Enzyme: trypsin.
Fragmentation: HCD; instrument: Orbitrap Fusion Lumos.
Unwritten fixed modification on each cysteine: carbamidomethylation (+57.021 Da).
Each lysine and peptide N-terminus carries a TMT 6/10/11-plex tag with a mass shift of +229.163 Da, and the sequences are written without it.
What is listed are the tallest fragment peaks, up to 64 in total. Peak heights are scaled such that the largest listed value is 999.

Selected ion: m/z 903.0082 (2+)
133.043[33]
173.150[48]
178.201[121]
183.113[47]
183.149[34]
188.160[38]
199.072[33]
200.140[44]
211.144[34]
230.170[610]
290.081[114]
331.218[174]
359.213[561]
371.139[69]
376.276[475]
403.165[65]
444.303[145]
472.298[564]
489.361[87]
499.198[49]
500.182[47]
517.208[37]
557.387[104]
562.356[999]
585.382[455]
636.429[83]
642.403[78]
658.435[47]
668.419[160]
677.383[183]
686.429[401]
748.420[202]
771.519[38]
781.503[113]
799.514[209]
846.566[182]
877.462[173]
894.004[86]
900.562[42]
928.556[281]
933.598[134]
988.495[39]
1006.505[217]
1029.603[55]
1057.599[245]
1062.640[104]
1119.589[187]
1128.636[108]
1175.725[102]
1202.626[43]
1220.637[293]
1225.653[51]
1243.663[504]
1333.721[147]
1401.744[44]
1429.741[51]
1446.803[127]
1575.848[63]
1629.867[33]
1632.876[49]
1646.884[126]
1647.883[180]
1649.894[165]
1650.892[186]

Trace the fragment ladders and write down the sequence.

Taking the precursor at m/z 903.0082 with its charge of 2+, we get a neutral mass of 1804.002 Da.

From a start of water plus a proton (19.018), the y ions read from the C-terminal end:
y1 376.276: +357.258 = K(+229.16)
y2 562.356: +186.080 = W
y3 677.383: +115.027 = D
y4 748.420: +71.037 = A
y5 877.462: +129.042 = E
y6 1006.505: +129.043 = E
y7 1119.589: +113.084 = L/I
y8 1220.637: +101.048 = T
y9 1333.721: +113.084 = L/I
y10 1446.803: +113.082 = L/I
What remains between the final y ion and the whole peptide (MH+)? 358.21 = E with the terminal +229.16

b ladder from the N-terminus, baseline proton = 1.007:
b1 359.213: +358.206 = E with the terminal +229.16
b2 472.298: +113.085 = L/I
b3 585.382: +113.084 = L/I
b4 686.429: +101.047 = T
b5 799.514: +113.085 = L/I
b6 928.556: +129.042 = E
b7 1057.599: +129.043 = E
b8 1128.636: +71.037 = A
b9 1243.663: +115.027 = D
b10 1429.741: +186.078 = W
From the final b ion to the full peptide (MH+, water subtracted): 357.26 = K(+229.16)

This spectrum was matched to ELLTLEEADWK, which has a computed mass of 1804.002 Da. The masses do not tell L from I, so that choice is not read from the ladders.

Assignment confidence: very strong
Peak identities: intact tag at 230.17, a1 at 331.22, b1 at 359.21, y1 at 376.28, a2 at 444.30, b2 at 472.30, a3 at 557.39, y2 at 562.36, b3 at 585.38, a4 at 658.44, b4-H2O at 668.42, y3 at 677.38, b4 at 686.43, y4 at 748.42, a5 at 771.52, b5-H2O at 781.50, b5 at 799.51, y5 at 877.46, p-H2O(2+) at 894.00, a6 at 900.56, b6 at 928.56, y6-H2O at 988.50, y6 at 1006.51, a7 at 1029.60, b7 at 1057.60, y7 at 1119.59, b8 at 1128.64, y8-H2O at 1202.63, y8 at 1220.64, b9-H2O at 1225.65, b9 at 1243.66, y9 at 1333.72, a10 at 1401.74, b10 at 1429.74, y10 at 1446.80